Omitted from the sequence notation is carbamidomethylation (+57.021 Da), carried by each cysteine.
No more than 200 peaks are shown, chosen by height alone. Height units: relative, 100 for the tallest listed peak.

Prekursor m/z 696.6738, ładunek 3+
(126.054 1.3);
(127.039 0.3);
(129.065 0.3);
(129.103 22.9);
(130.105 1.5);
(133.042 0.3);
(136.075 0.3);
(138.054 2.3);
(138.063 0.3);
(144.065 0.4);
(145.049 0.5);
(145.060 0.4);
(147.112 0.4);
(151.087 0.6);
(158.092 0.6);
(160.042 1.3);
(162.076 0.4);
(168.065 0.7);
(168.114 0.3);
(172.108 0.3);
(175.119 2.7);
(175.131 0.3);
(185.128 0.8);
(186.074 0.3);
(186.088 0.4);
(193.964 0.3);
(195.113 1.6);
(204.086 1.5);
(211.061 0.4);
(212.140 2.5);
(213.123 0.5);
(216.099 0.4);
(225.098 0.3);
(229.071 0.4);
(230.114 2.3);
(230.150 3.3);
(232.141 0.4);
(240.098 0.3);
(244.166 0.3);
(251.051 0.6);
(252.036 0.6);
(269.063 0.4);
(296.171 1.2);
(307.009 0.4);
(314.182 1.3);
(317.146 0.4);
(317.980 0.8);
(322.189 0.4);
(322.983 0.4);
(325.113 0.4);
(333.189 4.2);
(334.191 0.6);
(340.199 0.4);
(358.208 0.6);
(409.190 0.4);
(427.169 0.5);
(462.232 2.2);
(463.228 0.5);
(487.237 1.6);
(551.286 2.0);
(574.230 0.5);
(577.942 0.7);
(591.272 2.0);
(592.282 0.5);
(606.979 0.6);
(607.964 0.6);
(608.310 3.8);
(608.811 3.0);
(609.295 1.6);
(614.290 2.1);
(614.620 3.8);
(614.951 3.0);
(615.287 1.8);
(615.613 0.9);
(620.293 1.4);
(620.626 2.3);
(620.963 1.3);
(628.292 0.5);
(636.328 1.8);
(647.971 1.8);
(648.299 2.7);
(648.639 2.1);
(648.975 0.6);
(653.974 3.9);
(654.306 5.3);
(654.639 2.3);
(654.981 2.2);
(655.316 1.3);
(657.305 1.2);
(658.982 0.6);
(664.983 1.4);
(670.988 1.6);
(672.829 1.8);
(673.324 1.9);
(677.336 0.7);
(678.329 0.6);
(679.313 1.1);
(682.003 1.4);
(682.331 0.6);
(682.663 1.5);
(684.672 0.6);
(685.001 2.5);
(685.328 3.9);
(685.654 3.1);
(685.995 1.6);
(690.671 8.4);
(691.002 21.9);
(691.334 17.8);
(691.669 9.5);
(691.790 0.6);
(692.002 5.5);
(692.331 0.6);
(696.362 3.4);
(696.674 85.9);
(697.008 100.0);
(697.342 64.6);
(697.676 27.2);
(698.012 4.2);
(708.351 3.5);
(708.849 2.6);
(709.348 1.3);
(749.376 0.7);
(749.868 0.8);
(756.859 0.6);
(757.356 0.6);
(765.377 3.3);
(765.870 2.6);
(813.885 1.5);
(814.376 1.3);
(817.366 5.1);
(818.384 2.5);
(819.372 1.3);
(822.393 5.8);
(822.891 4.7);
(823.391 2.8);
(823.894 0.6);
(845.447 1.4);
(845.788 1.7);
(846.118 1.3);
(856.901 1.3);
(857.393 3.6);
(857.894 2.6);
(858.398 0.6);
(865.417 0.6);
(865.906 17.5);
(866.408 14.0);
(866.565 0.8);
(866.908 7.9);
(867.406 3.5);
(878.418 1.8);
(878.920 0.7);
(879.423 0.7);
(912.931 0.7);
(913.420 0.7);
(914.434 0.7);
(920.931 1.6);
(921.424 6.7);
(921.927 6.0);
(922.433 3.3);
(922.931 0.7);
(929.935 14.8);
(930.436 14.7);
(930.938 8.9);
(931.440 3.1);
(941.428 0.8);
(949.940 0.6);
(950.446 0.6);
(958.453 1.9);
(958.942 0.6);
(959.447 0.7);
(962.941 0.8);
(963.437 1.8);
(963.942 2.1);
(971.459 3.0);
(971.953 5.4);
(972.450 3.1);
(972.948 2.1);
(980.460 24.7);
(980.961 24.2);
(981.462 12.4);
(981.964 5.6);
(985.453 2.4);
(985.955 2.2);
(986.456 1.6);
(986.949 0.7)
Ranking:
* KTQSNNAENKRPEEETGR (confidence 0.99)
Formula: C82H138N30O34 | Explained intensity: 82% | Bonds covered: 16 of 17 | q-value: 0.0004 | Protein's organism: Mus musculus
Ion assignments: prec³⁺ iso1 697.008, prec³⁺ 696.674, prec³⁺ iso2 697.342, prec³⁺ iso3 697.676, y17²⁺ 980.460, y17²⁺ iso1 980.961, prec-NH3³⁺ 691.002, prec-NH3³⁺ iso1 691.334, y15²⁺ 865.906, y16²⁺ 929.935, y16²⁺ iso1 930.436, y15²⁺ iso1 866.408, y17²⁺ iso2 981.462, prec-NH3³⁺ iso2 691.669, y16²⁺ iso2 930.938, prec-H2O³⁺ 690.671, y15²⁺ iso2 866.908, y16-NH3²⁺ 921.424, y16-NH3²⁺ iso1 921.927, y14²⁺ 822.393, y17²⁺ iso3 981.964, prec-NH3³⁺ iso3 692.002, y17-NH3²⁺ 971.953, y17³⁺ iso1 654.306, y7 817.366, y14²⁺ iso1 822.891, y3 333.189, y17³⁺ 653.974, y10²⁺ 608.310, y15-NH3²⁺ 857.393, y12²⁺ 708.351, y15²⁺ iso3 867.406, y16-NH3²⁺ iso2 922.433, y13²⁺ 765.377, b2 230.150, y17-NH3²⁺ iso1 972.450, y16²⁺ iso3 931.440, y17-H2O²⁺ 971.459, y10²⁺ iso1 608.811, y14²⁺ iso2 823.391, y1 175.119, y15-NH3²⁺ iso1 857.894, y12²⁺ iso1 708.849, b2-H2O 212.140, y17³⁺ iso2 654.639, y16³⁺ iso1 620.626, internal TQ 230.114, y4 462.232, y17-NH3²⁺ iso2 972.948, y9²⁺ 551.286, y5 591.272, b6 673.324, b11²⁺ 636.328, y11²⁺ 672.829, b15²⁺ 878.418, y16-H2O²⁺ 920.931, y8²⁺ 487.237, b14²⁺ 813.885, y16³⁺ 620.293, y16³⁺ iso2 620.963, y15-H2O²⁺ 856.901, y12²⁺ iso2 709.348, y16-NH3²⁺ iso3 922.931, b13²⁺ 749.376, b15²⁺ iso2 879.423, b15²⁺ iso1 878.920, b3 358.208, y15-NH3²⁺ iso2 858.398, y3 iso1 334.191, y13-NH3²⁺ iso1 757.356, y13-NH3²⁺ 756.859, y14²⁺ iso3 823.894, y1-NH3 158.092, b2-NH3 213.123, internal QS 216.099, y7²⁺ 409.190, y2 232.141, internal TQS 317.146, b3-H2O 340.199, internal NA 186.088

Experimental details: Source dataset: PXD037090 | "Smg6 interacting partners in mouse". The sample originates from Mus musculus. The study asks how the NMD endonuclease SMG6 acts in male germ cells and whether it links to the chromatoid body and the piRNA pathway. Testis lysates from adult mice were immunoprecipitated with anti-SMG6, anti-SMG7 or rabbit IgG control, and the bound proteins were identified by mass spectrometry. The sample: material: testis lysate; treatment: immunoprecipitation with anti-SMG7. The digest was prepared with trypsin. Instrument used: LTQ Orbitrap Elite. Fragmentation used: HCD.